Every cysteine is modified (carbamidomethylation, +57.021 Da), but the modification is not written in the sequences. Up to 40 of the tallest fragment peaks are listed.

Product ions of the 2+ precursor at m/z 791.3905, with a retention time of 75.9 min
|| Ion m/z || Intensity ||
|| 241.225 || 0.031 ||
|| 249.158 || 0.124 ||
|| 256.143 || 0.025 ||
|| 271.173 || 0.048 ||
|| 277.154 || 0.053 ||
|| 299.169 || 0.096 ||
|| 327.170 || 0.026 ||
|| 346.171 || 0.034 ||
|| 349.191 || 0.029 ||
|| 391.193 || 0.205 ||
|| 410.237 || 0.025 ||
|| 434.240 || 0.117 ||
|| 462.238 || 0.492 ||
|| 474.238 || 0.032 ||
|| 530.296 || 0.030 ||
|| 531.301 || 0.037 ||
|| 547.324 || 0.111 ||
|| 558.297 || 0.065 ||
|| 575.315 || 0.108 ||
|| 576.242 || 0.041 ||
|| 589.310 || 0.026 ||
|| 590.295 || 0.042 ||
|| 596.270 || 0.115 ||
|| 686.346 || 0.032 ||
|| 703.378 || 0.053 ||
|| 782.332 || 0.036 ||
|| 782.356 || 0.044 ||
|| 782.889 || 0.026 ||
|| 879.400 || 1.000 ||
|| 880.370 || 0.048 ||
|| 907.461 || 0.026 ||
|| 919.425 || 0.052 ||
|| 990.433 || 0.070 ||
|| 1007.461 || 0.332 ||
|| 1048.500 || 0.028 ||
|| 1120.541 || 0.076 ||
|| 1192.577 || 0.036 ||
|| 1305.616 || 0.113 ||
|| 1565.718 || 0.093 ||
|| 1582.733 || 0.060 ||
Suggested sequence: YINALQPWYEER
Confidence: very high
Could also be: none close
Formula: C74H104N18O21; Mass error: +2.6 ppm; Share of listed intensity explained: 82%; Cleavages seen: 7 of 11; Protein match: V-type proton ATPase catalytic subunit A (vma1, P31406); Residues: 465-476; Order taken from the database: Y1-I2, Y9-R12
Fragment assignments:
596.270 → y4
782.356 → y5 +W
879.400 → y6 +P
1007.461 → y7 +Q
1120.541 → y8 +L
1305.616 → y10 +NA
277.154 → b2 +YI
391.193 → b3 +N
462.238 → b4 +A
575.315 → b5 +L
703.378 → b6 +Q
990.433 → y7-NH3
558.297 → b5-NH3
686.346 → b6-NH3
249.158 → a2
434.240 → a4
547.324 → a5
782.889 → precursor-NH3++
299.169 → INA internal
410.237 → ALQP internal
576.242 → PWYE internal

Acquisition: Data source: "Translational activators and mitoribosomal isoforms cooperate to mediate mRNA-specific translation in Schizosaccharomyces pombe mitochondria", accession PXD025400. The biological material was derived from Schizosaccharomyces pombe 927. The digestion used trypsin. Acquired on timsTOF Pro.